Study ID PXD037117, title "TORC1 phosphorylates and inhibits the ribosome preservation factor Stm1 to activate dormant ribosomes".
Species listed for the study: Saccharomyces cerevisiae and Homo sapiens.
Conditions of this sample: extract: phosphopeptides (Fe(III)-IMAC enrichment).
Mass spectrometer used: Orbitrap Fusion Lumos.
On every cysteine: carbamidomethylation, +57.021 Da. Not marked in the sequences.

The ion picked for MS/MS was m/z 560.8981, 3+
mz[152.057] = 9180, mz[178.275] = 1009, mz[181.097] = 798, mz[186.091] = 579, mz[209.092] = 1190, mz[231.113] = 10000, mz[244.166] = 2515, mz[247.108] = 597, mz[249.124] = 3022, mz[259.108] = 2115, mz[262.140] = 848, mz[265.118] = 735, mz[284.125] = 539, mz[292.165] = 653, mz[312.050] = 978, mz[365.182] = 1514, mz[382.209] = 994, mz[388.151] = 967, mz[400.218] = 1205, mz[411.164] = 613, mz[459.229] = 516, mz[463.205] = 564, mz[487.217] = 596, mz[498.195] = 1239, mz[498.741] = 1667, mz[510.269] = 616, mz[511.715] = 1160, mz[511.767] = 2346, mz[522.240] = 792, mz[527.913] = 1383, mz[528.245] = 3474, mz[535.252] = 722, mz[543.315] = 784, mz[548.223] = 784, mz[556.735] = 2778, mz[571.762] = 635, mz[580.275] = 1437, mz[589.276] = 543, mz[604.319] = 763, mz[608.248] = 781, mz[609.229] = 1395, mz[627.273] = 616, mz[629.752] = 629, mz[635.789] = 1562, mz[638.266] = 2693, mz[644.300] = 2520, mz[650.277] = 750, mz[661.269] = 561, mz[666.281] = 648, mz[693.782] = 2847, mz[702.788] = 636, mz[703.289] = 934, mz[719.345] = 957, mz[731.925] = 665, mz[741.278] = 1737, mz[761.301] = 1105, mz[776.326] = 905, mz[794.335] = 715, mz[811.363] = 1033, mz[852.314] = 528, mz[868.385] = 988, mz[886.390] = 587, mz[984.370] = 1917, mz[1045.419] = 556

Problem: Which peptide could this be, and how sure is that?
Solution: EFEYKDQDQSS(ph)PK (prob. 98%)

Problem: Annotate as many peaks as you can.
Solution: {"528.25": "prec-H3PO4+++", "249.12": "a2+", "693.78": "y11-H2O++", "556.74": "y9++", "638.27": "y10++", "244.17": "y2+", "259.11": "b2-H2O+", "984.37": "y8+", "741.28": "y6+", "609.23": "y5-NH3+", "498.20": "y4+", "400.22": "y4-H3PO4+", "388.15": "b3-H2O+", "703.29": "y11++ 13C", "776.33": "y12++", "548.22": "y9-NH3++", "608.25": "y5-H2O+", "535.25": "internal YKDQ", "794.34": "b6-H2O+", "292.17": "internal YK", "702.79": "y11++", "629.75": "y10-NH3++", "411.16": "y3+", "487.22": "internal KDQD", "886.39": "y8-H3PO4+", "589.28": "y10-H3PO4++", "852.31": "y7-NH3+"}

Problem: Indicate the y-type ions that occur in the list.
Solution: y2, y3, y4, y6, y8, y9, y10, y11 and y12.

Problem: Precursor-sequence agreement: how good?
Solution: Calculated m/z: 560.8978; error: +0.5 ppm.

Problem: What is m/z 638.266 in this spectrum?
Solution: For m/z 638.266, the assignment is y10++: the last 10 residues (YKDQDQSSPK), charge 2+.